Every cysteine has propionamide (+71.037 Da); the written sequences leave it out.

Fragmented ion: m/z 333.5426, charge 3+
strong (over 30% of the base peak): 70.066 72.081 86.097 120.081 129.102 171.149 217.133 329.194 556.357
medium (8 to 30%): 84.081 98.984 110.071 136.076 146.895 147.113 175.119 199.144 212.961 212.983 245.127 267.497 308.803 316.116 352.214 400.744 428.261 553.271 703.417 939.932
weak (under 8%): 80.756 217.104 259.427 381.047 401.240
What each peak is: 175.12 y1+; 329.19 y3+; 428.26 y4+; 556.36 y5+; 352.21 y6++; 400.74 y7++; 267.50 y7+++; 199.14 b2+; 171.15 a2+; 217.13 int. PF-CO; 245.13 int. PF; 70.07 Imm-P; 72.08 Imm-V; 84.08 Imm-K-NH3; 120.08 Imm-F
Proposed peptide: VVPFKVPGR
Match confidence: 0.99
Modifications: none; Elemental formula: C48H79N13O10; Monoisotopic mass: 997.6073 Da; Precursor mass error: -1.3 ppm; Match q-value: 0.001; Taxon: Bos taurus; Observed mass: 997.606 Da; Residues the ladder does not order: P7-G8

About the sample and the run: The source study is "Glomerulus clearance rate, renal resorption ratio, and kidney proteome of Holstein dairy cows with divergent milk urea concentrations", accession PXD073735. Origin (species): Bos taurus. The digesting enzyme was trypsin. Spectra were acquired on Q Exactive HF.